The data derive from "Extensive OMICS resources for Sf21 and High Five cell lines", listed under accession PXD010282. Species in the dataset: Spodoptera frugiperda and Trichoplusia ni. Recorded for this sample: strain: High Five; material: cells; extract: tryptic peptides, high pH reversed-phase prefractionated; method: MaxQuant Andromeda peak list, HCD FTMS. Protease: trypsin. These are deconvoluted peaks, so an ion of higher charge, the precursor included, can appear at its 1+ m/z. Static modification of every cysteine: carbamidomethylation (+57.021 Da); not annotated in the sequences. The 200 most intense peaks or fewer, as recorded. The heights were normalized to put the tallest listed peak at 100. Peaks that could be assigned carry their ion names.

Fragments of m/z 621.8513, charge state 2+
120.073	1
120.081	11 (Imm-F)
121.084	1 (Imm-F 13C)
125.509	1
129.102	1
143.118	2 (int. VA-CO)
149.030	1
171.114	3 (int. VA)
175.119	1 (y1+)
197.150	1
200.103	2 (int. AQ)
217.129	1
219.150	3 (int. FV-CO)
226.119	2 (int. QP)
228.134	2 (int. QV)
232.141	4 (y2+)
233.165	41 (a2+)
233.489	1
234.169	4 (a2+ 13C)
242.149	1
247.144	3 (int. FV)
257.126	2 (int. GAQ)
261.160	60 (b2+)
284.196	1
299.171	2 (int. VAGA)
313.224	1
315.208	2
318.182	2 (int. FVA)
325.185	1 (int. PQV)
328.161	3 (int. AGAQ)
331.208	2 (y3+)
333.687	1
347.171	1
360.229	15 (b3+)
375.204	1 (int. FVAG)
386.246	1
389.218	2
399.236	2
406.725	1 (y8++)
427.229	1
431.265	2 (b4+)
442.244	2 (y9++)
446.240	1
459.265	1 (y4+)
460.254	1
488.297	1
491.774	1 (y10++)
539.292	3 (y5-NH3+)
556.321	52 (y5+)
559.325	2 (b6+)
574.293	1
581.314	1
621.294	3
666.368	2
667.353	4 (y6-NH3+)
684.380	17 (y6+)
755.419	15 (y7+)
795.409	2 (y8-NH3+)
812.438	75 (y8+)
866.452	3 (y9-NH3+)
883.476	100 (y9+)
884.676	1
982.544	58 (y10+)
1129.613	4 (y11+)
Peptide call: LFVAGAQPQVGR
Est. probability: 99%
Next best: none
Calculated mass: 1241.6881 Da
Share of listed intensity explained: 96%
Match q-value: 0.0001
From protein: Fatty acid synthase (LOC113498344, A0A7E5W0P0)
Protein's organism: Trichoplusia ni
Precursor neutral mass: 1241.688 Da
Residues the ladder does not order: none